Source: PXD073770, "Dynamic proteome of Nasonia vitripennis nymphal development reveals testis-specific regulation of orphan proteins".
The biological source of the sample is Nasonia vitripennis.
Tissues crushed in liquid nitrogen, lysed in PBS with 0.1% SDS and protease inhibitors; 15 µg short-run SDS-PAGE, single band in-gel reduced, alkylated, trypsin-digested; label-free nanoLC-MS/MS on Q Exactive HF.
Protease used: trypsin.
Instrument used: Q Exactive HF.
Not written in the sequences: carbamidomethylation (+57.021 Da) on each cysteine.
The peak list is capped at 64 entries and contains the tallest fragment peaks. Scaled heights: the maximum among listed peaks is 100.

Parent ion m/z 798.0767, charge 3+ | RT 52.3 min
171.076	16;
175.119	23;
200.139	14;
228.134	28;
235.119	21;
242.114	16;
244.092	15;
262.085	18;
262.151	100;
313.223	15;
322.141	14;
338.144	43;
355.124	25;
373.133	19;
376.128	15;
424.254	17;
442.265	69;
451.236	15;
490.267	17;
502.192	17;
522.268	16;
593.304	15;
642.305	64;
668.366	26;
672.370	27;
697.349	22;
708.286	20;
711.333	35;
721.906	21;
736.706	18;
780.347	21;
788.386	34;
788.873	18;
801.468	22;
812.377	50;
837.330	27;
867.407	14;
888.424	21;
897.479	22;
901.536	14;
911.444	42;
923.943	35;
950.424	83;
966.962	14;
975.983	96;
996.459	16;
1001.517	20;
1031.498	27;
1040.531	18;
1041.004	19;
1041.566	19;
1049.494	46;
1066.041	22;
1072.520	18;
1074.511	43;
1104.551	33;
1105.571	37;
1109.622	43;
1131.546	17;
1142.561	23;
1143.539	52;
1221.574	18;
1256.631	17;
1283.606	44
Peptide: ALKEPAKELEPHVLEEMADSR (confidence 99%)
Mods: none | Molecular formula: C103H170N28O35S | Calculated mass: 2391.2104 Da | Precursor mass error: -0.9 ppm | Explained intensity: 41% | Precursor neutral mass: 2391.208 Da | Order taken from the database: A1-L2, P5-E10, P11-H12, L14-D19
Fragment assignments: 175.119 [y1]; 200.139 [int AK]; 235.119 [int PH]; 262.151 [y2]; 313.223 [b3]; 424.254 [b4-H2O]; 442.265 [b4]; 642.305 [y11 2+]; 672.370 [b12 2+]; 721.906 [b13 2+]; 736.706 [y19 3+]; 950.424 [y8]; 975.983 [y17 2+]; 1049.494 [y9]; 1066.041 [b19 2+]; 1104.551 [y19 2+]; 1109.622 [b10]; 1283.606 [y11]